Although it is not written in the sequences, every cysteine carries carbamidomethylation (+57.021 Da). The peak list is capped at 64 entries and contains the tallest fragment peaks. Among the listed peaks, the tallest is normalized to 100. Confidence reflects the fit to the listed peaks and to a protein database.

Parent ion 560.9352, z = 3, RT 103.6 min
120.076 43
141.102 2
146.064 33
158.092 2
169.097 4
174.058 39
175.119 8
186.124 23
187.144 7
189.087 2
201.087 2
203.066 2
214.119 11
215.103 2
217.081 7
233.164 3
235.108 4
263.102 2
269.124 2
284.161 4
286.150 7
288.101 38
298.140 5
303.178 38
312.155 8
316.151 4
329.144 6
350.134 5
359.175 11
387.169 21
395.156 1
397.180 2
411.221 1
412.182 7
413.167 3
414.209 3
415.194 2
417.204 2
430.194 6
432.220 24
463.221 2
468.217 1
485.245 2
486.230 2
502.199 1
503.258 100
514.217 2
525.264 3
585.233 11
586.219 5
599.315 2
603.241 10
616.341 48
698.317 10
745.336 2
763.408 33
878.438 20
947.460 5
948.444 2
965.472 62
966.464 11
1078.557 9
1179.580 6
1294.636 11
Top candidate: [+42.0106]-MNVDTISDFLAEQR
Confidence: 0.99
Modifications: acetylation on the N-terminus; Precursor mass error: +0.8 ppm; Matched intensity: 85%; Protein: PCI domain-containing protein (SMACR_03510, A0A8S8ZHX5); Protein's organism: Sordaria macrospora; Residues whose order the peaks leave open: none
Peak labels: {"y1": 175.119, "y2": 303.178, "y3": 432.220, "y4": 503.258, "y5": 616.341, "y6": 763.408, "y7": 878.438, "y8": 965.472, "y9": 1078.557, "y11": 1294.636, "b1": 174.058, "b2": 288.101, "b3": 387.169, "b4": 502.199, "b5": 603.241, "y1-17": 158.092, "y2-17": 286.150, "y3-18": 414.209, "y3-17": 415.194, "y4-18": 485.245, "y4-17": 486.230, "y5-17": 599.315, "y8-18": 947.460, "y8-17": 948.444, "b5-18": 585.233, "b5-17": 586.219, "b6-18": 698.317, "a1": 146.064, "a3": 359.175, "int(NV-28)": 186.124, "int(DT-28)": 189.087, "int(AE)": 201.087, "int(SD)": 203.066, "int(NV)": 214.119, "int(VD)": 215.103, "int(DT)": 217.081, "int(DF-28)": 235.108, "int(DF)": 263.102, "int(VDT-18)": 298.140, "int(VDT)": 316.151, "int(NVD)": 329.144, "int(SDF)": 350.134, "int(NVDT)": 430.194, "int(ISDF)": 463.221}

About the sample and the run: The sample was taken from Sordaria macrospora. Conditions of this sample: strain: R19027 (wild type); genotype: wild type; genome: PRJNA391581; material: mycelium; time: 7 days; medium: BMM liquid medium; method: trypsin digestion, pH 8. Proteins were cut into peptides with trypsin.